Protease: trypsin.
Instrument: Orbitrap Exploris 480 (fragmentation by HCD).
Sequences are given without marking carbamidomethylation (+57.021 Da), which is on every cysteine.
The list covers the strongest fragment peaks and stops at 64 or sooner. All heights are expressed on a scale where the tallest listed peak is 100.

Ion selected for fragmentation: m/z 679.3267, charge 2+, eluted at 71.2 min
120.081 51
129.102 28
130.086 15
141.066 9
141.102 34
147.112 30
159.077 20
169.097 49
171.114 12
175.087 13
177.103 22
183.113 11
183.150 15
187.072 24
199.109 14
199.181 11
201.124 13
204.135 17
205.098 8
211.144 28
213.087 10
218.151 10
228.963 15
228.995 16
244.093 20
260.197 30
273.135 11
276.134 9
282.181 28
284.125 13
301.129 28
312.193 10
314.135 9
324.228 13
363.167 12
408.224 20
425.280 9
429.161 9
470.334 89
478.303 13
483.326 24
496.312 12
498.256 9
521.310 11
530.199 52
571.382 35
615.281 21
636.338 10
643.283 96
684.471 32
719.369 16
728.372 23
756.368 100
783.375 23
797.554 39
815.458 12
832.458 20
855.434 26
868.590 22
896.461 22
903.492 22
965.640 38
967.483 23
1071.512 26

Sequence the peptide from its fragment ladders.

The precursor's neutral mass is 1356.639 Da, given m/z 679.3267 and charge 2+.

y series | from C-terminus | start H2O + H+ (19.018):
y1 147.112: +128.094 = K
y2 204.135: +57.023 = G
y4 408.224: +204.089 = perhaps F + G (order unknown)
y5 521.310: +113.086 = L/I
y6 636.338: +115.028 = D
y7 783.375: +147.037 = M(+15.99)
y8 896.461: +113.086 = L/I
y9 967.483: +71.022 = A
From the last y ion to the intact peptide (MH+): 390.16 = a gap of unknown composition

b series (read from the N-terminus; start 1.007, a proton):
b? 187.072: +186.065 = perhaps W, or A + D, or E + G (order unknown)
b? 244.093: +57.021 = G

From b 244.093, y 967.483 and the neutral mass: 147.08 = F

Putting the steps together: {186.065}GFALM(+15.99)DL{204.089}GK. This is not a full sequence. L stands for leucine or isoleucine, which have the same mass.

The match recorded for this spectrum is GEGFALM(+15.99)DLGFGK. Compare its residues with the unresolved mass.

GE accounts for the 186.065 gap (calc. 186.064).
GF accounts for the 204.089 gap (calc. 204.090).
Whole peptide: calculated 1356.638 Da, measured 1356.639.

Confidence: 99%
Annotation:
F immonium: 120.081
y1-H2O: 129.102
y1-NH3: 130.086
y1: 147.112
a2: 159.077
b2: 187.072
y2: 204.135
b3: 244.093
y4: 408.224
y5: 521.310
y6: 636.338
y7: 783.375
y8-CH4SO: 832.458
y8: 896.461
y9-CH4SO: 903.492
y9: 967.483